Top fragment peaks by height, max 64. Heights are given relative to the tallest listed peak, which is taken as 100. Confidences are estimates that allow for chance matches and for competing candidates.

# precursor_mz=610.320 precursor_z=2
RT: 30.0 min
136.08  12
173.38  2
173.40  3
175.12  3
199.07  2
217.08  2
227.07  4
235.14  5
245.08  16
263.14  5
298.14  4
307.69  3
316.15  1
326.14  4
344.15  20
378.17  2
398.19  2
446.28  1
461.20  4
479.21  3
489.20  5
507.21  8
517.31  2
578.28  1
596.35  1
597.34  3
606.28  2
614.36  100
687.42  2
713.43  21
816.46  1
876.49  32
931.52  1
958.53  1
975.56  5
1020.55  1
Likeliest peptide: EDVYVPASLAR
ID confidence: near certain
PTMs: none | Monoisotopic mass: 1218.6245 Da | Explained intensity: 92% | Backbone bonds with an ion: 7 of 10 | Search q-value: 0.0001 | Precursor neutral mass: 1218.625 Da | Order not fixed by the main ion series: E1-D2, S8-A10
Fragment annotation: {"y6": 614.36, "y8": 876.49, "y7": 713.43, "b3": 344.15, "b2": 245.08, "imm Y": 136.08, "b4": 507.21, "b4-H2O": 489.20, "internal VY": 263.14, "y9": 975.56, "internal VY-CO": 235.14, "b3-H2O": 326.14, "b2-H2O": 227.07, "y6 2+": 307.69, "a4": 479.21, "y6-NH3": 597.34, "y1": 175.12, "y5": 517.31, "b5": 606.28, "a2": 217.08, "internal DVY": 378.17, "y4": 446.28, "a5": 578.28, "a3": 316.15, "y9-NH3": 958.53, "y6-H2O": 596.35}

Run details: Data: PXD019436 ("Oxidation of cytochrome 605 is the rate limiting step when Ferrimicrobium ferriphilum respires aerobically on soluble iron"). Sample from Ferrimicrobium acidiphilum DSM 19497. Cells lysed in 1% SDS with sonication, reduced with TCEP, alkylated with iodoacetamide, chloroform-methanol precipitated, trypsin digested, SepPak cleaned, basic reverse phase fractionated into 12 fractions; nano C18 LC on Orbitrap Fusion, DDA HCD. Experimental condition: run type: fraction series; strain: DSM 19497; material: cells; fraction: basic reverse phase fraction 06. The protein sample was treated with trypsin for digestion. Recorded with HCD fragmentation (instrument: Orbitrap Fusion).